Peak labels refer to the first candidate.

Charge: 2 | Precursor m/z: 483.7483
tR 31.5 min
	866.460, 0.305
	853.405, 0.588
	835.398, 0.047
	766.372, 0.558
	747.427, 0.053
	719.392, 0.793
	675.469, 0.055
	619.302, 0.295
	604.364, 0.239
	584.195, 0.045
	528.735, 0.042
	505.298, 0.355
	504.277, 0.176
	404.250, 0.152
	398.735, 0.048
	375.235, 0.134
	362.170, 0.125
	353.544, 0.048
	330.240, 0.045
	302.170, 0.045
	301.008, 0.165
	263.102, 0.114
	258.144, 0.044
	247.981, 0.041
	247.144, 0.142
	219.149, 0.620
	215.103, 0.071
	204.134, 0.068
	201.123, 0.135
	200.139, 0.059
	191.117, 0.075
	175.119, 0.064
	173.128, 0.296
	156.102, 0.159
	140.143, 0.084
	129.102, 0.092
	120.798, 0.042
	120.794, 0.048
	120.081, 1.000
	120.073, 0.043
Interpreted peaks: {"175.12": "y1 +R", "375.24": "y2 +K[+72.0211]", "504.28": "y3 +E", "619.30": "y4 +D", "766.37": "y5 +F", "853.41": "y6 +S", "201.12": "b2 +LS", "835.40": "y6-H2O", "173.13": "a2", "263.10": "internal FD", "120.08": "Imm-F"}
Matches:
1. LSFDEK[+72.0211]R, probable, 90%
Modified residues: lactylation on K6
Formula: C42H67N11O15
Theoretical neutral mass: 965.4818 Da
Error: +0.2 ppm
Bond coverage: 6 of 6
Source protein: Protein D3 isoform X1 (LOC113207821, A0A6J1SHY5)
Protein positions: 151-157

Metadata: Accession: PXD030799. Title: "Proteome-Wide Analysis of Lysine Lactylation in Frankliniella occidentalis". Material from Frankliniella sp. BIOUG14947-G11 was analysed. Sample conditions: material: whole insect; extract: anti-lactyllysine immunoaffinity enrichment. Protease used: trypsin. MS2 spectra: HCD, acquired on Q Exactive HF.